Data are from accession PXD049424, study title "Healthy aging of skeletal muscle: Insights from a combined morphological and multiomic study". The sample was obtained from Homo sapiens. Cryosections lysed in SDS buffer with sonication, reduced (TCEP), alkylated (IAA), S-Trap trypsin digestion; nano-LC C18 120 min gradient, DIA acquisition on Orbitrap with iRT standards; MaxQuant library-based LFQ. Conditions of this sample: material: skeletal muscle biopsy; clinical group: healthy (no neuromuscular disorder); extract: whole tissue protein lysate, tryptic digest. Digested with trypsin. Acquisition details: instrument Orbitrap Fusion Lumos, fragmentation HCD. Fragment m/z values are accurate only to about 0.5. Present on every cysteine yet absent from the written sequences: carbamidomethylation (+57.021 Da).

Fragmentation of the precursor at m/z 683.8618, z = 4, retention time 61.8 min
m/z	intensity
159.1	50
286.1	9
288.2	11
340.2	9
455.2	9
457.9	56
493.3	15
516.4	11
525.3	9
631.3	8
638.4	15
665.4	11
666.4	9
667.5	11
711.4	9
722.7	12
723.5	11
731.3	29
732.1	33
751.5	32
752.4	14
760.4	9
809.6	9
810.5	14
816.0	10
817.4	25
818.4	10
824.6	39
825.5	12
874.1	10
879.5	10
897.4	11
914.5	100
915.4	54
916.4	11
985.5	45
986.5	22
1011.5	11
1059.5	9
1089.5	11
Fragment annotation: y2 +LR 288.2; y4 +VE 516.4; y5 +D 631.3; y6 +E 760.4; y7 +G 817.4; y8 +P 914.5; y8++ 457.9; y9 +A 985.5; y9++ 493.3; b2 +ER 286.1; b5 +PAA 525.3; b6 +I 638.4; b7 +I 751.5; b8 +K 879.5; b12++ 667.5; b13++ +Q 731.3; b14++ +W 824.6; b15++ +V 874.1; y8-NH3 897.4; W immonium 159.1; b7 13C 752.4; y7 13C 818.4; y8 13C 915.4
Peptide matches:
1. ERPAAIIKPLEDQWVAPGEDVELR with an M+1 precursor, probability 60%
2. ERPAAIIKPLEDQ(+0.98)WVAPGEDVELR, probability 25%
3. other, probability 15%
A deamidated peptide is hard to tell from a heavier isotope of the unmodified one.
From protein: Obscurin (OBSCN, Q5VST9); Residues: 2824-2847; Organism: Homo sapiens; Precursor neutral mass: 2731.418 Da (M+1 peak)